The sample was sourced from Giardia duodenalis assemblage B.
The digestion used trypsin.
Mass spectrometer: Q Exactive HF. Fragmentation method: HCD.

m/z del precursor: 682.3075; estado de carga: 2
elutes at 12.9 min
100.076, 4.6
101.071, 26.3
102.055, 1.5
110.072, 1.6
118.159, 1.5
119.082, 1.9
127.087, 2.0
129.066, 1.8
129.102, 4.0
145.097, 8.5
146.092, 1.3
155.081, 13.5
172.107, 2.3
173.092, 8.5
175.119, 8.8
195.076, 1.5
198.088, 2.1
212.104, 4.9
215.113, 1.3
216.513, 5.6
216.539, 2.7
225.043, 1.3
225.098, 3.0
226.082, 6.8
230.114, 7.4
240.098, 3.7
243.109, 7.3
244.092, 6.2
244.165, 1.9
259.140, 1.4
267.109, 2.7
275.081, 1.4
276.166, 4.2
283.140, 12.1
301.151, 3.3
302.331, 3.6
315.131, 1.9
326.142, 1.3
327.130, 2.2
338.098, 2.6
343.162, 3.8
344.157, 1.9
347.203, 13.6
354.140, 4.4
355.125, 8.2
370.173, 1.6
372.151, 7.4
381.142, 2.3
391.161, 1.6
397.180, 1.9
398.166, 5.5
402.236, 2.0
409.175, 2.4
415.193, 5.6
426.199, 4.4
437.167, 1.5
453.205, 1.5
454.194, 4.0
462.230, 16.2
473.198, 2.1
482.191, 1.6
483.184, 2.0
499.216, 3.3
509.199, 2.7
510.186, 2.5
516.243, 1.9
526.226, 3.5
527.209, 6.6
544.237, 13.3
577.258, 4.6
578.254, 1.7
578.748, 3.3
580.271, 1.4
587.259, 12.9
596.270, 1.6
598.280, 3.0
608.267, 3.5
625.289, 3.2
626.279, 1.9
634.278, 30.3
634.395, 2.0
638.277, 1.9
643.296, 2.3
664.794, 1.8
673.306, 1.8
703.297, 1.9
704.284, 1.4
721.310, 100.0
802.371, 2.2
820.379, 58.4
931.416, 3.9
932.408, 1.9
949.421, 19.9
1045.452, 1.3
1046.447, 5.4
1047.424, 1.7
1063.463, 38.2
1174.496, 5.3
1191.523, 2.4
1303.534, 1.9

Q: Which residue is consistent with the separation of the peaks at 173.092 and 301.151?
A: They sit 128.059 apart, and that matches glutamine (Q) (residue mass 128.059).

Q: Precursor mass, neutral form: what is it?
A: Multiplying (m/z − 1.00728) by 2 gives a neutral mass of 1362.600 Da.

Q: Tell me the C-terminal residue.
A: Arginine, R.

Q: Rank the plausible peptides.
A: ATQNEVSGDDATR
Match probability: 0.99

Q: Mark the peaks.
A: {"y1+": 175.119, "y2+": 276.166, "y3+": 347.203, "y4+": 462.230, "y5+": 577.258, "y6+": 634.278, "y7+": 721.310, "y8+": 820.379, "y9+": 949.421, "y10+": 1063.463, "y11+": 1191.523, "y11++": 596.270, "b2+": 173.092, "b3+": 301.151, "b4+": 415.193, "b5+": 544.237, "y2-NH3+": 259.140, "y7-H2O+": 703.297, "y7-NH3+": 704.284, "y8-H2O+": 802.371, "y9-H2O+": 931.416, "y10-H2O+": 1045.452, "y11-NH3+": 1174.496, "y11-H2O++": 587.259, "y12-NH3++": 638.277, "b2-H2O+": 155.081, "b3-H2O+": 283.140, "b4-H2O+": 397.180, "b4-NH3+": 398.166, "b5-H2O+": 526.226, "b5-NH3+": 527.209, "b6-H2O+": 625.289, "b6-NH3+": 626.279, "a2+": 145.097, "a5+": 516.243, "prec-H2O++": 673.306, "internal-TQ-H2O": 212.104, "internal-QN-CO": 215.113, "internal-NE-H2O": 226.082, "internal-TQ": 230.114, "internal-QN": 243.109, "internal-NE": 244.092, "internal-NEV": 343.162, "internal-TQN": 344.157, "internal-QNE-H2O": 354.140, "internal-QNE": 372.151, "internal-TQNE": 473.198, "immonium Q": 101.071, "immonium E": 102.055}

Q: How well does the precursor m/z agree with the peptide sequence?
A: By calculation the m/z is 682.3079, which means an error of -0.5 ppm.

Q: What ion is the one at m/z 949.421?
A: Ion y9+ is the peak at m/z 949.421: the last 9 residues (EVSGDDATR), charge 1+.